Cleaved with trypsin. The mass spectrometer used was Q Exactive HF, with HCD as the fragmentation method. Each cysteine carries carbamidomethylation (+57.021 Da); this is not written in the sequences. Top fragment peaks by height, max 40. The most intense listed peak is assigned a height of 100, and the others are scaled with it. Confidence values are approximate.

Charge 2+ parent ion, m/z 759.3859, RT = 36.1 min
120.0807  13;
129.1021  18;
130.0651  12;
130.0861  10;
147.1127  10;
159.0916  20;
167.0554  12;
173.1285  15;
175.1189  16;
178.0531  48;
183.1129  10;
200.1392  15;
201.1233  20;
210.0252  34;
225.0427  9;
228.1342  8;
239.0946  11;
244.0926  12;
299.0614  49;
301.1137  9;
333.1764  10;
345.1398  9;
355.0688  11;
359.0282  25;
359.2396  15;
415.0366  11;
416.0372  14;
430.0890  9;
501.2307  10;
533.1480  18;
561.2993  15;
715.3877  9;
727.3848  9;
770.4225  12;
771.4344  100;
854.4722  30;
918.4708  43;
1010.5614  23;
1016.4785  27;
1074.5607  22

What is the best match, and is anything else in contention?
VTDQGVM(ox)PLSDALR [very high, 99%]

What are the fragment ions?
173.13	a2
175.12	y1
183.11	b2-H2O
201.12	b2
301.11	int. DQG
345.14	int. TDQ
359.24	y3
501.23	b5
561.30	y5
727.38	precursor-CH4SO^2
771.43	y7
854.47	y8-CH4SO
918.47	y8
1010.56	y10-CH4SO
1074.56	y10

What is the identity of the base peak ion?
m/z 771.4344 is assigned as y7, that is, the last 7 residues (PLSDALR), charge 1+.

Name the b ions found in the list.
b2 and b5.

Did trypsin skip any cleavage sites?
Count: 0.